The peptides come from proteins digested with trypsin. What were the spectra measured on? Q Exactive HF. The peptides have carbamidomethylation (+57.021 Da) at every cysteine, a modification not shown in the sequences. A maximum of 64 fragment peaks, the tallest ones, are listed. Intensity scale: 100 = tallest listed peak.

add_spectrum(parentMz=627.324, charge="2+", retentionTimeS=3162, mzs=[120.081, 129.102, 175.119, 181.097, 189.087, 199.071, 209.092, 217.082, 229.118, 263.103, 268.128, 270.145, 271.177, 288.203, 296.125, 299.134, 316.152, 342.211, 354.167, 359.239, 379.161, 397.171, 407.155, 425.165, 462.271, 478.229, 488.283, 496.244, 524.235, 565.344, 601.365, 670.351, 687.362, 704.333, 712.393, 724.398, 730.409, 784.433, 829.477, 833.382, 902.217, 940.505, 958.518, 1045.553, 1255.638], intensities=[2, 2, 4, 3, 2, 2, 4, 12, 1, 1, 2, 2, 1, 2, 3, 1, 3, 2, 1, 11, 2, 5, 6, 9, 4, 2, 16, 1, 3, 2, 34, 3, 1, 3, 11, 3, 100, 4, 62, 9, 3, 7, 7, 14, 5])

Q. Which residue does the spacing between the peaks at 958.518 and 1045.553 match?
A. Subtraction gives 87.035, which matches the residue mass of serine (S) (87.032).

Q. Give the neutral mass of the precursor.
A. The neutral mass is 1252.633 Da, from (m/z − 1.00728) × 2.

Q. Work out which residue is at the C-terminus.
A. Arginine (R)

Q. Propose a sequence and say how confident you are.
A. (-17.03)-QPSEVELEALR
Estimated probability: 0.99
Could also be: nothing close

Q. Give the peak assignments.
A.
- y1, 175.119
- y2, 288.203
- y3, 359.239
- y4, 488.283
- y5, 601.365
- y6, 730.409
- y7, 829.477
- y8, 958.518
- y9, 1045.553
- b2, 209.092
- b3, 296.125
- b4, 425.165
- b5, 524.235
- y2-NH3, 271.177
- y3-NH3, 342.211
- y6-H2O, 712.393
- y8-H2O, 940.505
- b4-H2O, 407.155
- a2, 181.097
- a3, 268.128
- a4, 397.171
- internal-SE-CO, 189.087
- internal-SE-H2O, 199.071
- internal-SE, 217.082
- internal-EV, 229.118
- internal-SEV, 316.152

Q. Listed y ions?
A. y1, y2, y3, y4, y5, y6, y7, y8 and y9.

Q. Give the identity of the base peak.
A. For m/z 730.409, the assignment is y6: the last 6 residues (ELEALR), charge 1+.